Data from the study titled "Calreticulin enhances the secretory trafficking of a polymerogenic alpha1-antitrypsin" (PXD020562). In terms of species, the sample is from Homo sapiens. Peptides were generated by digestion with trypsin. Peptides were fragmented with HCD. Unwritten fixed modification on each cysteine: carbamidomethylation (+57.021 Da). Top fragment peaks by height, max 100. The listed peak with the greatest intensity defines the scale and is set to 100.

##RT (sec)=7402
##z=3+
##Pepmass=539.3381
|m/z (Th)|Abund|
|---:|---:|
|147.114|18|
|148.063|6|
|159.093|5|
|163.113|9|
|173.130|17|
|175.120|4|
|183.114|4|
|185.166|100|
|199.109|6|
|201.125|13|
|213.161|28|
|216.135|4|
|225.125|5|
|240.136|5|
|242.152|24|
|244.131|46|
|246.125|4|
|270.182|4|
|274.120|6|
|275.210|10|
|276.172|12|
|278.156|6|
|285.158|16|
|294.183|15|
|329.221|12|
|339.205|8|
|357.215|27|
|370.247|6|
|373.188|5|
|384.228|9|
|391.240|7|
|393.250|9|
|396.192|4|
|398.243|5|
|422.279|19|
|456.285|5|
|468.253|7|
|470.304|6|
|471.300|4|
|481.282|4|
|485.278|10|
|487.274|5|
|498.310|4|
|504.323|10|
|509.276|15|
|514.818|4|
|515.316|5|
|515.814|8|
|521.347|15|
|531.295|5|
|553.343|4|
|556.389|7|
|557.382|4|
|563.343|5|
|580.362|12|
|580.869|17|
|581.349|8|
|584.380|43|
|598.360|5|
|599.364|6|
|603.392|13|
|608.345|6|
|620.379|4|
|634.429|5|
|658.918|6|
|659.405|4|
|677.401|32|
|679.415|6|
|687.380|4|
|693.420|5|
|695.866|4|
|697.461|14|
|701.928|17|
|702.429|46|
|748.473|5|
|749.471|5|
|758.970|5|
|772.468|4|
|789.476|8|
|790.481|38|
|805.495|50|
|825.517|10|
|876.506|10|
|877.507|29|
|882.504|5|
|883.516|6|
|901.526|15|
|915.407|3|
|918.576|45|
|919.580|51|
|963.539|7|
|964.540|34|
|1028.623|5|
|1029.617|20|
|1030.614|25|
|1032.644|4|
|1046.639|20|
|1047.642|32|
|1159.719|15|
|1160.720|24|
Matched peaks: 147.114: y1 +K; 275.210: y2 +K; 422.279: y3 +F; 521.347: y4 +V; 634.429: y5 +I; 748.473: y6 +N; 805.495: y7 +G; 918.576: y8 +L; 1046.639: y9 +Q; 1159.719: y10 +L; 580.362: y10++; 701.928: y13++ +SGV; 213.161: b2 +VI; 357.215: b4 +SG; 456.285: b5 +V; 504.323: y4-NH3; 1029.617: y9-NH3; 515.316: y9-NH3++; 693.420: y13-NH3++; 749.471: y14-H2O++; 339.205: b4-H2O; 679.415: b7-H2O; 964.540: b10-NH3; 185.166: a2; 329.221: a4; 244.131: internal SGV; 270.182: internal GVL; 285.158: internal LGN; 384.228: internal GNIV; 398.243: internal GVLQ; 515.814: y9-NH3++ isotope; 580.869: y10++ isotope; 702.429: y13++ isotope; 919.580: y8 isotope; 1030.614: y9-NH3 isotope; 1047.642: y9 isotope; 1160.720: y10 isotope
Putative IDs:
1. VISGVLQLGNIVFKK via the M+1 peak [90%]
2. VLSRKLVAIFNLSR [5%]
Mods: none
Chemical formula: C76H131N19O19
Theoretical neutral mass: 1613.9869 Da
Matched intensity: 58%